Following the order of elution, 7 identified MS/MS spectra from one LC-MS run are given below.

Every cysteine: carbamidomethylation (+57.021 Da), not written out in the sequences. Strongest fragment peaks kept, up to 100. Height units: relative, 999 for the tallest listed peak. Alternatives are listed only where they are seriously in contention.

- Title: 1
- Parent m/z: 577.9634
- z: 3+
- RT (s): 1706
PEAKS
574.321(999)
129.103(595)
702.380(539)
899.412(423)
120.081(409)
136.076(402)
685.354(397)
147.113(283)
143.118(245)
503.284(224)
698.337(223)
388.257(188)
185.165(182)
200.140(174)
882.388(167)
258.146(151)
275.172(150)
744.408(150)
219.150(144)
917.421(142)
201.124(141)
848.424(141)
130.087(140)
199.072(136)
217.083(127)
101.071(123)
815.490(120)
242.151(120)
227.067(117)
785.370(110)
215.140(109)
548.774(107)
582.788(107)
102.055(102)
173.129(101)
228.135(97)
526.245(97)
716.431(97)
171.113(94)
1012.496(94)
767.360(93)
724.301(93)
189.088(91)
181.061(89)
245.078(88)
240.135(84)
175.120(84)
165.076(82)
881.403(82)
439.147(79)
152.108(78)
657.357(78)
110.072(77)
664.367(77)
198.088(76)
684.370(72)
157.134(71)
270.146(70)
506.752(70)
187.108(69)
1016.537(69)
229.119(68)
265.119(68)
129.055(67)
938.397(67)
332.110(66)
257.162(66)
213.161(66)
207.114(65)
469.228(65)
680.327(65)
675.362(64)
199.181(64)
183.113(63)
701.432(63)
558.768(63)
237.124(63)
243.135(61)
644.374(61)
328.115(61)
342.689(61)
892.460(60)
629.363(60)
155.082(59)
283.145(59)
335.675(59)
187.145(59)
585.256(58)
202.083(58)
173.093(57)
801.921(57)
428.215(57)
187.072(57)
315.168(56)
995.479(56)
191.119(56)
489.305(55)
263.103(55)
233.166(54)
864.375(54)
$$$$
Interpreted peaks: 101.071 [imm Q], 102.055 [a1], 129.103 [y1-H2O], 130.087 [y1-NH3], 147.113 [y1], 173.129 [internal-IS-CO], 183.113 [internal-IS-H2O], 187.072 [internal-AD], 200.140 [internal-NL-CO], 201.124 [internal-IS], 202.083 [internal-SN], 217.083 [a2], 227.067 [b2-H2O], 228.135 [internal-NL], 229.119 [internal-DI], 242.151 [internal-LQ], 245.078 [b2], 257.162 [y2-H2O], 258.146 [y2-NH3], 275.172 [y2], 315.168 [internal-ISN], 328.115 [b3-H2O], 342.689 [y6-H2O++], 388.257 [y3], 428.215 [internal-LQAD], 503.284 [y4], 506.752 [b9-H2O++], 574.321 [y5], 585.256 [b5-H2O], 629.363 [y11++], 684.370 [y6-H2O], 685.354 [y6-NH3], 698.337 [b6-H2O], 702.380 [y6], 744.408 [y13++], 785.370 [b7-H2O], 801.921 [y14++], 899.412 [b8-H2O], 917.421 [b8], 1012.496 [b9-H2O], 1016.537 [y9]
Putative IDs:
1. EDTEKISNLQADIQK | 99%
Theoretical neutral mass: 1730.8687 Da; Precursor mass error: -0.2 ppm; Observed mass: 1730.868 Da; Stretches of unproven order: T3-E4, K5-I6, S7-N8

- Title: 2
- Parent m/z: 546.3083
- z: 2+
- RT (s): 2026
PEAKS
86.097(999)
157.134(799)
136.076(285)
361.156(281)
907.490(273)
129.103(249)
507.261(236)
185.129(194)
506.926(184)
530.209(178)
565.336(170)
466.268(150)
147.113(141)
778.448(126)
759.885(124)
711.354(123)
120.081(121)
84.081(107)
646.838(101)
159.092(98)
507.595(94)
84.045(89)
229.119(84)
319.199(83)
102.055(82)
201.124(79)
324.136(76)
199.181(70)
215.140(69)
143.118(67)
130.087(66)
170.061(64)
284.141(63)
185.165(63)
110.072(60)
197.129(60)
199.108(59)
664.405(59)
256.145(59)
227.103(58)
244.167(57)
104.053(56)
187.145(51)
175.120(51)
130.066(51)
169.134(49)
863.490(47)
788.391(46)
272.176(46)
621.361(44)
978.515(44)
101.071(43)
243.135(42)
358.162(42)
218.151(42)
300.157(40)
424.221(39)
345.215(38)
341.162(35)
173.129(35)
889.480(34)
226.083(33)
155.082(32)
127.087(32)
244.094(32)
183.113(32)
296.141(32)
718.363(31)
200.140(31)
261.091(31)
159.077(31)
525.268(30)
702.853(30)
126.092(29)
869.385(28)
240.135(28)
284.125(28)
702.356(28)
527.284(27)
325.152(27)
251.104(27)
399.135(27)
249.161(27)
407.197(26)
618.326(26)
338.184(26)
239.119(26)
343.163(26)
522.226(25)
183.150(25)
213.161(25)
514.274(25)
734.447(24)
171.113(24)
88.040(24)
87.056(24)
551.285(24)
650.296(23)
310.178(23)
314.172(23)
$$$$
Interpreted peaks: 84.045 [imm E-H2O], 84.081 [imm K-NH3], 86.097 [imm L/I], 87.056 [imm N], 102.055 [imm E], 120.081 [imm F], 129.103 [y1-H2O], 130.087 [y1-NH3], 147.113 [y1], 157.134 [a2], 185.129 [b2], 200.140 [y2-H2O], 201.124 [y2-NH3], 215.140 [internal-IE-CO], 218.151 [y2], 226.083 [internal-EN-H2O], 243.135 [internal-IE], 244.094 [internal-EN], 314.172 [b3], 319.199 [y3], 325.152 [internal-ENV-H2O], 343.163 [internal-ENV], 466.268 [y4], 527.284 [b5], 565.336 [y5], 664.405 [y6], 778.448 [y7], 889.480 [y8-H2O], 907.490 [y8]
Putative IDs:
1. AIENVVFTAK | 99%
Theoretical neutral mass: 1090.6023 Da; Precursor mass error: -0.2 ppm; Observed mass: 1090.602 Da; Stretches of unproven order: A1-I2

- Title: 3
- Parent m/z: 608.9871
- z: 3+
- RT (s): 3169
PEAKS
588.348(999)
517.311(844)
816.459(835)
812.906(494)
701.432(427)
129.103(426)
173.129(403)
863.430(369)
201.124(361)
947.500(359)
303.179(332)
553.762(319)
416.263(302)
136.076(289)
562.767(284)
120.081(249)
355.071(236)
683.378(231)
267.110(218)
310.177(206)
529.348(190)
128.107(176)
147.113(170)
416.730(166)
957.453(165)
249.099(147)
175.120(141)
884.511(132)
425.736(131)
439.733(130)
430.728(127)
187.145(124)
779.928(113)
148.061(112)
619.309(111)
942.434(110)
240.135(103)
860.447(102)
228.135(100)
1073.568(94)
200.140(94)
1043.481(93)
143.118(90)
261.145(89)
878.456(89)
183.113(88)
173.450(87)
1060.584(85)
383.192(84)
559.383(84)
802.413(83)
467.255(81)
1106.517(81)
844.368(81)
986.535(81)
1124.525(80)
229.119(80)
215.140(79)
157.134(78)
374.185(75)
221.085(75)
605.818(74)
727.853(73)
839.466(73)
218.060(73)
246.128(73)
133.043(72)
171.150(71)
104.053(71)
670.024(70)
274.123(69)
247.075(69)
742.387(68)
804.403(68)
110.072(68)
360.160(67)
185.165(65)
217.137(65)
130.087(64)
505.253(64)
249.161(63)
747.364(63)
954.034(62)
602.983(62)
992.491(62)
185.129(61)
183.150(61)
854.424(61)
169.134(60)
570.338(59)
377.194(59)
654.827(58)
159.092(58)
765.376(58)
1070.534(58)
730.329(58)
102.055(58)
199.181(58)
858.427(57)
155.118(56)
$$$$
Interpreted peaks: 102.055 [a1], 104.053 [imm M], 110.072 [imm H], 133.043 [imm C(cam)], 157.134 [internal-LA-CO], 175.120 [y1], 185.129 [internal-LA], 187.145 [internal-TI-CO], 215.140 [internal-TI], 229.119 [internal-DL], 246.128 [internal-LC-CO], 247.075 [internal-MD], 249.099 [b2-H2O], 267.110 [b2], 274.123 [internal-LC], 303.179 [y3], 360.160 [internal-LMD], 374.185 [b6-H2O++], 377.194 [b3-H2O], 383.192 [b6++], 416.263 [y4], 430.728 [b7-H2O++], 439.733 [b7++], 505.253 [b8++], 517.311 [y5], 553.762 [b9-H2O++], 562.767 [b9++], 570.338 [y6-H2O], 588.348 [y6], 602.983 [precursor-H2O+++], 619.309 [b10++], 654.827 [b11++], 701.432 [y7], 730.329 [internal-PLCLMD], 747.364 [b6-H2O], 765.376 [b6], 779.928 [y14++], 816.459 [y8], 860.447 [b7-H2O], 878.456 [b7], 947.500 [y9], 1060.584 [y10], 1106.517 [b9-H2O], 1124.525 [b9]
Putative IDs:
1. EHKPLCLMDLATIGAR | 99%
Theoretical neutral mass: 1823.9386 Da; Precursor mass error: +0.5 ppm; Observed mass: 1823.939 Da; Stretches of unproven order: E1-H2, K3-C6, G14-A15
Apparently also in the isolation window: VTGIEDHSFGVPYIYK, 3+, precursor 608.98. Ions: 147.113 [y1], 201.124 [b2], 310.177 [y2], 683.378 [y5], 839.466 [y7], 986.535 [y8], 1043.481 [b10], 1073.568 [y9]

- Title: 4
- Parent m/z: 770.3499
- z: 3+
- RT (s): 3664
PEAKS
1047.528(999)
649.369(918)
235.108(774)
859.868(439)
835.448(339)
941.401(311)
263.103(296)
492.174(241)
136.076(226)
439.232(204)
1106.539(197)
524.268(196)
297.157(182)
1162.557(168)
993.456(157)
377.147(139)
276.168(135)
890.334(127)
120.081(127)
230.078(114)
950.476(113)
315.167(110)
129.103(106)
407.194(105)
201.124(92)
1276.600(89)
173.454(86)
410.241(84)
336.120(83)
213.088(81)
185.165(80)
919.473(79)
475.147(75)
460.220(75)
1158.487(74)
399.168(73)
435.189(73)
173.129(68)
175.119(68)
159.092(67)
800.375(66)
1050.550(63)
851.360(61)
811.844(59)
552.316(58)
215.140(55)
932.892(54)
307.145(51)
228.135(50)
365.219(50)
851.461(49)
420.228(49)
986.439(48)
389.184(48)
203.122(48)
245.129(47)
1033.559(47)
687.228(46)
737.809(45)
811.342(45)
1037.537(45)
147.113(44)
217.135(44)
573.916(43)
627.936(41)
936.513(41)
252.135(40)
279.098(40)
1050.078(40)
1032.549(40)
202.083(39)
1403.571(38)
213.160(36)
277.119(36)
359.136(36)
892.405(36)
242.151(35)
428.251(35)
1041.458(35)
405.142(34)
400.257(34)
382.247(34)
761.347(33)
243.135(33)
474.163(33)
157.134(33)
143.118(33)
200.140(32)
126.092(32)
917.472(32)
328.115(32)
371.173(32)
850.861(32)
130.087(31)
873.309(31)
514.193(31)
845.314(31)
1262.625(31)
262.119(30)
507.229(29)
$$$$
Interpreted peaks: 120.081 [imm F], 129.103 [y1-H2O], 130.087 [y1-NH3], 136.076 [imm Y], 147.113 [y1], 200.140 [a3], 228.135 [b3], 297.157 [b4-H2O], 307.145 [y2], 315.167 [b4], 400.257 [a5], 410.241 [b5-H2O], 420.228 [y3], 428.251 [b5], 737.809 [y13++], 800.375 [y6], 811.342 [y14++], 811.844 [y14++ isotope], 850.861 [y15-H2O++], 851.360 [y15-NH3++], 859.868 [y15++], 932.892 [y16-NH3++], 941.401 [y16++], 986.439 [y8], 1041.458 [y18++], 1158.487 [y10], 1403.571 [y12]
Putative IDs:
1. GGISIYPFANMGDADHQDLCK | 99%
Theoretical neutral mass: 2308.0253 Da; Precursor mass error: +1.1 ppm; Observed mass: 2308.028 Da; Stretches of unproven order: G1-I3, N10-M11, G12-D13, A14-D15, H16-D18
Apparently also in the isolation window: DFNDPDWPIYTR, 2+, precursor 769.85. Ions: 175.119 [y1], 263.103 [b2], 276.168 [y2], 377.147 [b3], 439.232 [y3], 492.174 [b4], 552.316 [y4], 649.369 [y5], 835.448 [y6], 890.334 [b7], 950.476 [y7], 1047.528 [y8], 1162.557 [y9], 1276.600 [y10]

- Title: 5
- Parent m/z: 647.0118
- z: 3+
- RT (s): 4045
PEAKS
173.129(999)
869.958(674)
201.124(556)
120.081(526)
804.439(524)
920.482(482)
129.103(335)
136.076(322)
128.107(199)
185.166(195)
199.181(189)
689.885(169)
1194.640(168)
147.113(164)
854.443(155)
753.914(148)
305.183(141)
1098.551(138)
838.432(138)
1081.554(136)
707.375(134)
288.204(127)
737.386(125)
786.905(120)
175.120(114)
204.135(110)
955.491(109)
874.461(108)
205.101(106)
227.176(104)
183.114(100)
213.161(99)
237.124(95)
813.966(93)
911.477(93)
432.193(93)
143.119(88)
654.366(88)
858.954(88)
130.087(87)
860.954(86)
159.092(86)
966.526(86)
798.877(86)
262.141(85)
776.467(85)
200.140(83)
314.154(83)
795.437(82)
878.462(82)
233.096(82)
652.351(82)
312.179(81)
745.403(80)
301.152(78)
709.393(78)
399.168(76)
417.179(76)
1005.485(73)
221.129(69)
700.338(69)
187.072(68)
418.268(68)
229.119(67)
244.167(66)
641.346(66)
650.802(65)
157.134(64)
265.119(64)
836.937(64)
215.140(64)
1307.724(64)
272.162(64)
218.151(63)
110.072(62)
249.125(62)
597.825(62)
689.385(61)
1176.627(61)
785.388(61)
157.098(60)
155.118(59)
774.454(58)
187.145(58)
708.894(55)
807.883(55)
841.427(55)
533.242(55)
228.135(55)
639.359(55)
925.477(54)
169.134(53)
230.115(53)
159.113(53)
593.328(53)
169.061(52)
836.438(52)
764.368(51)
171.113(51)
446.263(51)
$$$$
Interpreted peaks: 120.081 [imm F], 129.103 [y1-H2O], 130.087 [y1-NH3], 147.113 [y1], 173.129 [a2], 183.114 [b2-H2O], 187.145 [internal-IT-CO], 199.181 [internal-IL-CO], 201.124 [b2], 204.135 [y2], 205.101 [internal-TM-CO], 215.140 [internal-IT], 227.176 [internal-IL], 229.119 [internal-LD], 230.115 [internal-TQ], 233.096 [internal-TM], 272.162 [internal-ITG], 301.152 [internal-TQA], 305.183 [y3], 314.154 [b3-H2O], 418.268 [y4], 432.193 [internal-MTQA], 597.825 [y11++], 654.366 [y12++], 689.885 [y13++], 737.386 [y7], 753.914 [y14++], 795.437 [y15-H2O++], 804.439 [y15++], 838.432 [y8], 860.954 [y16-H2O++], 869.958 [y16++], 911.477 [y17-H2O++], 920.482 [y17++], 955.491 [b9-H2O], 966.526 [y9], 1081.554 [y10], 1176.627 [y11-H2O], 1194.640 [y11], 1307.724 [y12]
Putative IDs:
1. VTMTQAILDKTGFDITGK | 99%
Theoretical neutral mass: 1938.0132 Da; Precursor mass error: +0.2 ppm; Observed mass: 1938.014 Da; Stretches of unproven order: G12-D14

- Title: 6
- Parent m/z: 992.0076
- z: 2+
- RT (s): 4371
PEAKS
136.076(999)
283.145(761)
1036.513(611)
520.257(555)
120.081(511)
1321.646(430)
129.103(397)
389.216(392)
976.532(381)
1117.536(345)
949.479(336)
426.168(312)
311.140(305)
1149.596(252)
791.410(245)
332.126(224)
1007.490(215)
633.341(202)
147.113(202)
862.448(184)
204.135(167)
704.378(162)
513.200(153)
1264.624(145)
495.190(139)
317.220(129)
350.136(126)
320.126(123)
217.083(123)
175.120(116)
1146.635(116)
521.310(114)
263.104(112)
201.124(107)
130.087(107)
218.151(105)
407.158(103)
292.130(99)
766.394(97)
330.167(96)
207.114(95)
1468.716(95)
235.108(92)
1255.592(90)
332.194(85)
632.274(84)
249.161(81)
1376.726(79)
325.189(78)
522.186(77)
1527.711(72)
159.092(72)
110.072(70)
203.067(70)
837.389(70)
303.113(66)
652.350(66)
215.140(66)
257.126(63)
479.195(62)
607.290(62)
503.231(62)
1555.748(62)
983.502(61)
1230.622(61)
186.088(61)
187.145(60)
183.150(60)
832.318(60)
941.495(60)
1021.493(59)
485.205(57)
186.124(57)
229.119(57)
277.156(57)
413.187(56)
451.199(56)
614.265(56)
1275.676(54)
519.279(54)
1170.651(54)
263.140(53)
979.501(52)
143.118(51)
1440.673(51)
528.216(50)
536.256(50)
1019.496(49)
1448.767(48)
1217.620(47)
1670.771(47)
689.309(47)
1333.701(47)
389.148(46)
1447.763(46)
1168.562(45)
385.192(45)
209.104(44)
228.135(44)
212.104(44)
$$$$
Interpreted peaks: 120.081 [imm F], 129.103 [y1-H2O], 130.087 [y1-NH3], 147.113 [y1], 186.124 [y2-H2O], 204.135 [y2], 317.220 [y3], 521.310 [y5], 536.256 [b4], 607.290 [b5], 652.350 [y6], 766.394 [y7], 837.389 [b7], 862.448 [y16++], 976.532 [y9], 979.501 [a9], 983.502 [precursor-NH3++], 1007.490 [b9], 1146.635 [y11], 1217.620 [b11], 1275.676 [y12], 1376.726 [y13], 1447.763 [y14], 1448.767 [y14 isotope]
Putative IDs:
1. KMFEATEGLPINMGFLGK | 99%
Theoretical neutral mass: 1982.0005 Da; Precursor mass error: +0.1 ppm; Observed mass: 1982.001 Da; Stretches of unproven order: K1-M2, F3-E4, G8-L9, P10-I11, G14-F15
Apparently also in the isolation window: YFDSFGDLSSASAIMGNAK, 2+, precursor 990.95. Ions: 218.151 [y2], 311.140 [b2], 332.194 [y3], 389.216 [y4], 426.168 [b3], 513.200 [b4], 520.257 [y5], 633.341 [y6], 704.378 [y7], 791.410 [y8], 832.318 [b7], 949.479 [y10], 1036.513 [y11], 1149.596 [y12], 1264.624 [y13], 1321.646 [y14], 1468.716 [y15], 1555.748 [y16], 1670.771 [y17]

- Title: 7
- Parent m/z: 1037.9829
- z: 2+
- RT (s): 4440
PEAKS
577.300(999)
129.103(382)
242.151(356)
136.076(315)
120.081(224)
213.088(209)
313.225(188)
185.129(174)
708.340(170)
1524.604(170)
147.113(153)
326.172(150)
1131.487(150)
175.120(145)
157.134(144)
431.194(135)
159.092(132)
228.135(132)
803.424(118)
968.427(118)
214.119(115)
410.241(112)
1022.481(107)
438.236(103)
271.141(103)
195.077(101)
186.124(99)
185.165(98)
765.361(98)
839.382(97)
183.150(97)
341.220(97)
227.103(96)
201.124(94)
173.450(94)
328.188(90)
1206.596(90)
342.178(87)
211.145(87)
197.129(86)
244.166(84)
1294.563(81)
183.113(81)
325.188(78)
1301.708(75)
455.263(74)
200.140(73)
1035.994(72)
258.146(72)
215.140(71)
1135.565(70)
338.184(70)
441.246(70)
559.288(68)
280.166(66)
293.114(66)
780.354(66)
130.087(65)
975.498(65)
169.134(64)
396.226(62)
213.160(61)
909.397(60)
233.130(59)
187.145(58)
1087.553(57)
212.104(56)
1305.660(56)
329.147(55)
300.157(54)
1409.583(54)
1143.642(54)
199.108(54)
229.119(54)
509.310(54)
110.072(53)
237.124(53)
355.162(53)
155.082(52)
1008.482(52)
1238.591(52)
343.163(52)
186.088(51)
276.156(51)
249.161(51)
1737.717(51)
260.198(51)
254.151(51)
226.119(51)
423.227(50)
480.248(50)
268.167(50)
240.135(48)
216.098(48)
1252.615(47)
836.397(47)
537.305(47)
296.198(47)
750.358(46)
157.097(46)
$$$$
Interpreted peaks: 120.081 [imm F], 129.103 [y1-H2O], 130.087 [y1-NH3], 136.076 [imm Y], 147.113 [y1], 200.140 [y2-H2O], 201.124 [y2-NH3], 480.248 [y4], 780.354 [y8], 909.397 [y9], 1022.481 [y10], 1135.565 [y11], 1206.596 [y12]
Putative IDs:
1. FTYEEAQAIIEGGEGDFAK | 90%
Theoretical neutral mass: 2073.9531 Da; Precursor mass error: -0.9 ppm; Observed mass: 2073.951 Da; Stretches of unproven order: F1-Q7, G12-G15, D16-A18

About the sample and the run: Proteins extracted from anaerobic cultures, FASP trypsin digestion (30 kDa filters), desalted; 1 µg peptides on XSelect CSH C18 nanoLC, 90 min gradient, Orbitrap Fusion DDA, HCD MS2 at 30,000 resolution, 5 m/z isolation window. Sample details: organism: mouse cecal microbiota; treatment: 100% U-13C glucose labelling; medium: deoxygenated M9 medium with 0.3 g/L sodium thioglycolate; setting: anaerobic incubation. Digestion enzyme: trypsin. Data were collected with HCD fragmentation on Orbitrap Fusion Lumos.